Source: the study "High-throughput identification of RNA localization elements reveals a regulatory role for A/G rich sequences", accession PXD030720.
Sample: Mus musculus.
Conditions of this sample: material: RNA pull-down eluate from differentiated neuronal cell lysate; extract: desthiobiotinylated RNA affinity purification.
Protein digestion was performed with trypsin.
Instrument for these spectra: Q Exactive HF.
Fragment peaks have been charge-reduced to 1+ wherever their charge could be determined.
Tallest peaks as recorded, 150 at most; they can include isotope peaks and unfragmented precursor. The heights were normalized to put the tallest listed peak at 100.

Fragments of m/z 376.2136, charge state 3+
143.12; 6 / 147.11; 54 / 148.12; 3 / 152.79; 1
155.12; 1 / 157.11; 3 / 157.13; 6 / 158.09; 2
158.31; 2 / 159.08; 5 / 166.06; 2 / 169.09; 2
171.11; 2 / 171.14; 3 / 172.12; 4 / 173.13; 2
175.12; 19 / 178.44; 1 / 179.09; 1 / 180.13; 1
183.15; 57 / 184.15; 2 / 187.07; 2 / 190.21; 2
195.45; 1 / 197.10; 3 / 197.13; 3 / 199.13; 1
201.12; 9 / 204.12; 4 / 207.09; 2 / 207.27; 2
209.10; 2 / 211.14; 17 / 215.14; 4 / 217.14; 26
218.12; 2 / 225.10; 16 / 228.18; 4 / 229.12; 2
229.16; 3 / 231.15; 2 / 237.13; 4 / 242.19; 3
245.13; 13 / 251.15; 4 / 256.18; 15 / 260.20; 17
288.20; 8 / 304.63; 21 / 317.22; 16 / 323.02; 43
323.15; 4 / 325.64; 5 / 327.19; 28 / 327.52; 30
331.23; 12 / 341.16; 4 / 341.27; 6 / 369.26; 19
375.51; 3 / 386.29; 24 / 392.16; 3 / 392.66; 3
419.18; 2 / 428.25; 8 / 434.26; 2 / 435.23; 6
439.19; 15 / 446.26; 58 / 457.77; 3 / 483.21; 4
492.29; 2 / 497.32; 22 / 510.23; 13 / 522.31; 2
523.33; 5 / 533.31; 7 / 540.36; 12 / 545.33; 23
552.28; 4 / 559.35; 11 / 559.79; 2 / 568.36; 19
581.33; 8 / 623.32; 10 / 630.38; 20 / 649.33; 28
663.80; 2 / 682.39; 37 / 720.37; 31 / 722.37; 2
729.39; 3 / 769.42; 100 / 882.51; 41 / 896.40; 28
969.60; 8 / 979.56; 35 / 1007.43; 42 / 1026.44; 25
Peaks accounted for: 147.11 y(1), 148.12 y(1) M+1, 217.14 a(2), 242.19 y(2)-H2O, 245.13 b(2), 260.20 y(2), 327.19 y(9)+++, 327.52 y(9)+++ M+1, 331.23 y(3), 428.25 y(4)-H2O, 435.23 int. PLSH, 439.19 int. SHVD, 446.26 y(4), 545.33 y(5), 649.33 int. PLSHVD, 682.39 y(6), 769.42 y(7), 882.51 y(8), 979.56 y(9)
Rank 1: FPLSHVDALK 99%
Calculated mass: 1125.6182 Da; Precursor mass error: +0.6 ppm; Explained intensity: 44%; Bonds covered: 9 of 9; Protein: Ribosomal oxygenase 2 (Riox2, Q8CD15); Position in protein: 419-428; Precursor neutral mass: 1125.619 Da; Residues the ladder does not order: none